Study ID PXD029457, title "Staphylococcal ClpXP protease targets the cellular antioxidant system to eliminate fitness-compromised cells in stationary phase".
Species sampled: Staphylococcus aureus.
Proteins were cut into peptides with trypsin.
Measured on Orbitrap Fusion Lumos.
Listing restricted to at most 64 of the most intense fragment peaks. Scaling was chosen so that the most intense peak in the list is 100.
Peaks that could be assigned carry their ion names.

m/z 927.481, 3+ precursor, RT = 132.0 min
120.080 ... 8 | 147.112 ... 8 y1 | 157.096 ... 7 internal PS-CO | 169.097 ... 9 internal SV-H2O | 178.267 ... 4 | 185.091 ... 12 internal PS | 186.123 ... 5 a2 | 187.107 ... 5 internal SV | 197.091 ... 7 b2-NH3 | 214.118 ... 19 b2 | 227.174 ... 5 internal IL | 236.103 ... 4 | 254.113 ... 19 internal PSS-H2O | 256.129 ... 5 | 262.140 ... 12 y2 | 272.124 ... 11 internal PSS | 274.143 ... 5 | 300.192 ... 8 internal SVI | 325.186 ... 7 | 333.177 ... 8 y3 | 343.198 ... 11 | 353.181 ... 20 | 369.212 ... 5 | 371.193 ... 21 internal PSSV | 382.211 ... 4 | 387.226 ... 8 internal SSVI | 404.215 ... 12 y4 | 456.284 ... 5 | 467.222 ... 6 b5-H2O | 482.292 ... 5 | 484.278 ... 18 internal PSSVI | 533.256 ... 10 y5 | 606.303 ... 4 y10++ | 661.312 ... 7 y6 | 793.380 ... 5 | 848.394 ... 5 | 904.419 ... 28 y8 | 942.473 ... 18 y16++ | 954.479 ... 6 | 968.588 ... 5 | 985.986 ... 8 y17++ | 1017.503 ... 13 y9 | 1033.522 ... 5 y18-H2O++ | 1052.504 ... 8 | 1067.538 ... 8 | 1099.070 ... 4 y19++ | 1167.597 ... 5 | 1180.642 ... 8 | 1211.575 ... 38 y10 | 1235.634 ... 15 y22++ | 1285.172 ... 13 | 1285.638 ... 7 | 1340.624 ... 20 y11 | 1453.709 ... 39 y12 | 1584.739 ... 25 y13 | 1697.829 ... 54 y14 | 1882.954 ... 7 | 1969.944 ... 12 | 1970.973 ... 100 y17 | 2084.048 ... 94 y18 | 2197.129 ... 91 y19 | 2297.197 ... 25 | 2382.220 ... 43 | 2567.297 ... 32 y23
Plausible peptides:
#1 VNPSSVILSSVLMLEH[+57.0215]LGWQEAADK (probable)
Calculated monoisotopic mass: 2779.4215 Da
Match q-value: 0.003
Protein's organism: Staphylococcus aureus